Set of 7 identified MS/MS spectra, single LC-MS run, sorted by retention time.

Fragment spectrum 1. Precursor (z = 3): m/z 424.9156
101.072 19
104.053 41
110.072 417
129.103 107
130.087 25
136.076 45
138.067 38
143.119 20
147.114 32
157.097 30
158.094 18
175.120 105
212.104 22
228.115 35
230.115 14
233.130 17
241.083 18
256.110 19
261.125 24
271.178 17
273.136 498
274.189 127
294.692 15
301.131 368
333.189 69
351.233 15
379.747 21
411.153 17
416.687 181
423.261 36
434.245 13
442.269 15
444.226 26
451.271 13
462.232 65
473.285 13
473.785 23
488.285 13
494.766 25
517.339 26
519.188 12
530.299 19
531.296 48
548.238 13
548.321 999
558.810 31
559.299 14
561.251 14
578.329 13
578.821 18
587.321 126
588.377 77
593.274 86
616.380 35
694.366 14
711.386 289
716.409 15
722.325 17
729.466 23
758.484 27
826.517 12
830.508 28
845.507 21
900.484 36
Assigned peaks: y1+ = 175.120; y2+ = 274.189; y4+ = 488.285; y5+ = 616.380; y6+ = 729.466; y7+ = 830.508; b2+ = 157.097; y1-NH3+ = 158.094; y11-H2O++ = 578.329; y11-NH3++ = 578.821; b9-NH3++ = 434.245; a2+ = 129.103; Imm-Q = 101.072
Best match: VGGTQTIKVDVR - 90%
PTMs: none
Precursor mass error: +4.1 ppm
Share of listed intensity explained: 12%
Bond coverage: 7 of 11

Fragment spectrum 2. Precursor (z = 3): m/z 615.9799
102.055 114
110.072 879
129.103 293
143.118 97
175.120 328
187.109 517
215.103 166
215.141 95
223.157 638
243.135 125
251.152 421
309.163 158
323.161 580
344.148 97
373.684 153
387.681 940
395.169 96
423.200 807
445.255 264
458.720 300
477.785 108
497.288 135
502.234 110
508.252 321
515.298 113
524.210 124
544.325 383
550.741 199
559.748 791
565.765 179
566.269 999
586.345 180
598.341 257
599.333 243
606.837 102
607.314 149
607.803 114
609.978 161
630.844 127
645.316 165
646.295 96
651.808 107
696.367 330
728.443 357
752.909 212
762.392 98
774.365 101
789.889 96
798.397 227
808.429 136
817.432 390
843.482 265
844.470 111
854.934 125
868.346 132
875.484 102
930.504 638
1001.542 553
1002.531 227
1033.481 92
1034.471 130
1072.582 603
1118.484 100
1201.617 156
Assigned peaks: y1+ = 175.120; y4+ = 445.255; y5+ = 544.325; y7+ = 728.443; y8+ = 843.482; y9+ = 930.504; y10+ = 1001.542; y11+ = 1072.582; y12+ = 1201.617; y16++ = 798.397; y17++ = 854.934; b2+ = 251.152; b5+ = 508.252; b6+ = 645.316; b6++ = 323.161; b7+ = 774.365; b7++ = 387.681; b8++ = 423.200; b9++ = 458.720; b10++ = 502.234; b11+ = 1118.484; b11++ = 559.748; b13++ = 651.808; y6-NH3+ = 598.341; y16-NH3++ = 789.889; b11-H2O++ = 550.741; a2+ = 223.157; p-H2O+++ = 609.978; int AADH = 395.169; Imm-E = 102.055; Imm-H = 110.072
Best match: HIAADHEAASDLAVQAAR - 99%
PTMs: none
Precursor mass error: +2.7 ppm
Share of listed intensity explained: 64%
Bond coverage: 12 of 17

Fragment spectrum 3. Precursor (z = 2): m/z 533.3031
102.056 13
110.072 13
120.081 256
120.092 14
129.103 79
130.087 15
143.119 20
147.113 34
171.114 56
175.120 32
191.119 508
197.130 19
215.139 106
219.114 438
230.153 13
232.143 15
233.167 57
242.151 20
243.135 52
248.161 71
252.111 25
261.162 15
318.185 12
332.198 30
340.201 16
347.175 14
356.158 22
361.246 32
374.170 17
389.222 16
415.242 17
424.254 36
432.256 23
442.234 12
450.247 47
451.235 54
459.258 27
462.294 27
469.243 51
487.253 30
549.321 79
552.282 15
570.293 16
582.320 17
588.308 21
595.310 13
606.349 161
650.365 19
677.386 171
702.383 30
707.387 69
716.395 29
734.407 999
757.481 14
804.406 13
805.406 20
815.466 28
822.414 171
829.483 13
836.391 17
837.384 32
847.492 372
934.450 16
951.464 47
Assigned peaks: y1+ = 147.113; y2+ = 248.161; y3+ = 361.246; y4+ = 462.294; y5+ = 549.321; y6+ = 606.349; y7+ = 677.386; y8+ = 734.407; y9+ = 847.492; y9++ = 424.254; b2+ = 219.114; b3+ = 332.198; b4+ = 389.222; y1-H2O+ = 129.103; y1-NH3+ = 130.087; y2-H2O+ = 230.153; y8-H2O+ = 716.395; y9-H2O+ = 829.483; y9-H2O++ = 415.242; a2+ = 191.119; int IG-CO = 143.119; int IG = 171.114; int TI-H2O = 197.130; int TI = 215.139; int FI-CO = 233.167; int IGA = 242.151; int FI = 261.162; int FIG = 318.185; Imm-F = 120.081
Best match: AFIGAGSTITK - 99%
PTMs: none
Precursor mass error: +4.7 ppm
Share of listed intensity explained: 78%
Bond coverage: 9 of 10

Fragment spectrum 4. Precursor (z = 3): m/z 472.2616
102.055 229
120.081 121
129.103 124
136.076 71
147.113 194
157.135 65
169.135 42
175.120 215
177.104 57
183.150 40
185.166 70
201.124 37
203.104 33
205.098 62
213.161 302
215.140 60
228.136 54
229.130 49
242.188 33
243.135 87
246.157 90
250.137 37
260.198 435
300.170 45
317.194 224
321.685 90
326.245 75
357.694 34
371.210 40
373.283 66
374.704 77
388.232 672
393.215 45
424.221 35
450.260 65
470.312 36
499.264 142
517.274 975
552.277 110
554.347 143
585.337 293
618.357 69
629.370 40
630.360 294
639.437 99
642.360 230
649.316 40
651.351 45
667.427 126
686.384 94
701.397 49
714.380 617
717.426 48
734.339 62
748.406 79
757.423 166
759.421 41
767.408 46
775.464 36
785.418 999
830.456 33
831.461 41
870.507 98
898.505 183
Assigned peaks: y1+ = 175.120; y2+ = 246.157; y3+ = 317.194; y4+ = 388.232; y5+ = 517.274; y6+ = 630.360; y7+ = 701.397; b4+ = 470.312; b5+ = 585.337; b6+ = 714.380; b6++ = 357.694; b7+ = 785.418; b7++ = 393.215; b8+ = 898.505; y2-NH3+ = 229.130; y3-NH3+ = 300.170; y5-H2O+ = 499.264; y5-H2O++ = 250.137; b2-NH3++ = 120.081; b7-H2O+ = 767.408; a6+ = 686.384; a7+ = 757.423; a8+ = 870.507; int IT = 215.140; int LE = 243.135; Imm-E = 102.055
Best match: VRITDEALEAAAR - 99%
PTMs: none
Precursor mass error: +3.8 ppm
Share of listed intensity explained: 64%
Bond coverage: 9 of 12

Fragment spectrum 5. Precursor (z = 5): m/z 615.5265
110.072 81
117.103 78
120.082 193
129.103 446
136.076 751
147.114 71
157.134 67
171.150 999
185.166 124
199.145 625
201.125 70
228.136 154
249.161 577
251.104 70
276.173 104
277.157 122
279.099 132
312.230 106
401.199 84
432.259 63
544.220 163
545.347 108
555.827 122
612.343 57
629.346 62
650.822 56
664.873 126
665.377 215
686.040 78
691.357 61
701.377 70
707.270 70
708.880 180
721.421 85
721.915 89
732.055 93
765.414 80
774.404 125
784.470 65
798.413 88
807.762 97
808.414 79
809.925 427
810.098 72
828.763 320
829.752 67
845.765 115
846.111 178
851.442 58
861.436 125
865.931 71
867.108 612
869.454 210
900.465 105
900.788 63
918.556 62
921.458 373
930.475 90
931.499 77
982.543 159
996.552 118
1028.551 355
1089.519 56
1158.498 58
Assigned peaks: y1+ = 147.114; y7+ = 798.413; y8+ = 869.454; y9+ = 982.543; y10++ = 555.827; y11++ = 629.346; y12++ = 664.873; y13++ = 721.421; y17++ = 930.475; y19++ = 1028.551; y19+++ = 686.040; y23+++ = 828.763; y24+++ = 867.108; y25+++ = 921.458; b2+ = 199.145; b3+ = 312.230; y1-H2O+ = 129.103; y8-H2O+ = 851.442; y19-CH4SO++ = 996.552; a2+ = 171.150; int LY-CO = 249.161; int YD-CO = 251.104; int FK = 276.173; int LY = 277.157; int YD = 279.099; Imm-H = 110.072; Imm-F = 120.082; Imm-Y = 136.076
Best match: VVLYDGSFHPVDSSELAFKIAASM(ox)AFKK - 90%
PTMs: oxidation on M24
Precursor mass error: +10.7 ppm
Share of listed intensity explained: 66%
Bond coverage: 14 of 27

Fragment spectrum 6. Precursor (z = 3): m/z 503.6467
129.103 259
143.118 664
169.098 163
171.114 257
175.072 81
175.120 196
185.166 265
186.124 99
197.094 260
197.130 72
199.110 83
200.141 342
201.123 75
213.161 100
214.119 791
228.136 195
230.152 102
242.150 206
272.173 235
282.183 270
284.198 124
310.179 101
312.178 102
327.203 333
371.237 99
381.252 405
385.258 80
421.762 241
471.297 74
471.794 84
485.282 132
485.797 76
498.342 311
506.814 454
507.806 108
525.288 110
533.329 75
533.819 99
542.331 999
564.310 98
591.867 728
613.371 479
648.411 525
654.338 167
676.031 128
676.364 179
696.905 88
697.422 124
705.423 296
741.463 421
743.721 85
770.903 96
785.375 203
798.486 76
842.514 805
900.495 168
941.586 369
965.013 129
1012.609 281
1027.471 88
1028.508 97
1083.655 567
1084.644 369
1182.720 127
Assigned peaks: y1+ = 175.120; y2+ = 272.173; y3+ = 385.258; y4+ = 498.342; y5+ = 613.371; y6+ = 741.463; y6++ = 371.237; y7+ = 842.514; y7++ = 421.762; y8+ = 941.586; y8++ = 471.297; y9+ = 1012.609; y9++ = 506.814; y10+ = 1083.655; y10++ = 542.331; y11+ = 1182.720; y11++ = 591.867; y12++ = 648.411; y13++ = 705.423; b2+ = 214.119; b3+ = 327.203; y10-H2O++ = 533.329; y10-NH3++ = 533.819; b2-NH3+ = 197.094; b3-NH3+ = 310.179; a2+ = 186.124; int LV-CO = 185.166; int NL-CO = 200.141; int VT = 201.123; int LV = 213.161; int NL = 228.136; int TK = 230.152; int VAA = 242.150; y8++ M+1 = 471.794
Best match: VNLVAAVTKDLLPR - 99%
PTMs: none
Precursor mass error: +6.4 ppm
Share of listed intensity explained: 68%
Bond coverage: 13 of 13
Likely interfering peptide: IGLDSPEAVRKGFIEIMENVHR, charge 5, m/z 502.87; its peaks: b2+ = 171.114; b3+ = 284.198; y2+ = 312.178; y4+ = 525.288; y5+ = 654.338; y6+ = 785.375

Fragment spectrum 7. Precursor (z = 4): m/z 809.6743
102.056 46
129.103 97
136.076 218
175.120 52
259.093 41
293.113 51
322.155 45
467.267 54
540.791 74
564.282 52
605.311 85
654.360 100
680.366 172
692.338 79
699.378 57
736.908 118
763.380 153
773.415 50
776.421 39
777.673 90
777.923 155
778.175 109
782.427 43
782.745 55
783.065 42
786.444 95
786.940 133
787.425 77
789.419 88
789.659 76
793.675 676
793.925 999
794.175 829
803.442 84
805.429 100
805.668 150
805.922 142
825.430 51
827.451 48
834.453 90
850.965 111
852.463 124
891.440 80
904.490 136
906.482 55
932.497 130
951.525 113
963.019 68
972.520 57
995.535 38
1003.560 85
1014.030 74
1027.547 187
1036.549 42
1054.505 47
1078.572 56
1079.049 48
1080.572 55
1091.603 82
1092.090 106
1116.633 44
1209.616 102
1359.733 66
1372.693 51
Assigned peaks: y1+ = 175.120; y2+ = 322.155; y4+ = 564.282; y5+ = 692.338; y6+ = 763.380; y7+ = 891.440; y8+ = 1054.505; b15++ = 906.482; b16++ = 963.019; b17++ = 1027.547; b18++ = 1091.603; b19+++ = 782.427; y6-CH4SO+ = 699.378; p-CH4SO++++ = 793.675; Imm-E = 102.056; Imm-Y = 136.076; p-CH4SO++++ M+1 = 793.925; p-CH4SO++++ M+2 = 794.175
Best match: M(ox)NLRPEEISSIIRQQIEKYQAQIEM(ox)R - 90%
PTMs: oxidation on M1 and oxidation on M25
Precursor mass error: +5.9 ppm
Share of listed intensity explained: 49%
Bond coverage: 10 of 25

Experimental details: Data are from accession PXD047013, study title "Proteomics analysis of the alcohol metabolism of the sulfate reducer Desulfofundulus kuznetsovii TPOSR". Derived from Desulfofundulus sp. TPOSR. Sample conditions: strain: TPOSR (DSM 110707); genome: GCF_011393055.1; material: cells; treatment: lactate (20 mM) as electron donor; time: mid-exponential phase. Digestion was done with trypsin. Fragmentation: HCD; instrument: Orbitrap Exploris 480.